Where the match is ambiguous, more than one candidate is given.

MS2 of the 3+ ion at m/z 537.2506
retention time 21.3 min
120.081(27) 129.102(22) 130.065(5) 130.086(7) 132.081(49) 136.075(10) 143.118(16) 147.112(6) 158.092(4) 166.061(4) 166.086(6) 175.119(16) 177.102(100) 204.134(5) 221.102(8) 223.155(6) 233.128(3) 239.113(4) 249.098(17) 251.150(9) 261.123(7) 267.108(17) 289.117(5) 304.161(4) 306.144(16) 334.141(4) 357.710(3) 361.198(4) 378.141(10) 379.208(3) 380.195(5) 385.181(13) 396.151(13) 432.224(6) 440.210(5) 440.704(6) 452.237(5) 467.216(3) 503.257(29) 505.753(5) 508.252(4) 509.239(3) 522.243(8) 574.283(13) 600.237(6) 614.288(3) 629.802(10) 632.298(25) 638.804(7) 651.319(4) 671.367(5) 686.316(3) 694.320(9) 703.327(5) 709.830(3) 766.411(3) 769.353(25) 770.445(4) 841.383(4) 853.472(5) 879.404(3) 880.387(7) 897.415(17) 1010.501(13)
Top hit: [Carbamidomethyl]-FEEHLQHEAQER
Conf.: 85%
Modified residues: carbamidomethylation on the N-terminus
Elemental formula: C68H100N22O24
Calculated monoisotopic mass: 1608.7281 Da
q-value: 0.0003
Source protein: Universal stress protein UP12 (uspG, P39177)
Neutral mass: 1608.730 Da
Labelled peaks: a1 = 177.102; y4 = 503.257; Imm-F = 120.081; y6 = 769.353; y5 = 632.298; int. EH = 267.108; y7 = 897.415; int. EH-H2O = 249.098; y1 = 175.119; a2 = 306.144; y6(2+) = 385.181; y9(2+) = 574.283; int. EEH = 396.151; y8 = 1010.501; int. EEH-H2O = 378.141; y10-H2O(2+) = 629.802; int. HL = 251.150; y11-H2O(2+) = 694.320; y10(2+) = 638.804; y7-NH3 = 880.387; y3 = 432.224; b4 = 600.237; int. HL-CO = 223.155; y11(2+) = 703.327; y8(2+) = 505.753; int. EHL = 380.195; y7-H2O(2+) = 440.210; y2 = 304.161; b6 = 841.383; y1-NH3 = 158.092; int. EHLQ = 508.252; b2 = 334.141; int. EH-CO = 239.113; y7-H2O = 879.404; int. HLQ = 379.208; y5-H2O = 614.288

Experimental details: Source species: Escherichia coli. The peptides result from digestion with trypsin. How were the spectra acquired? On Q Exactive, using HCD.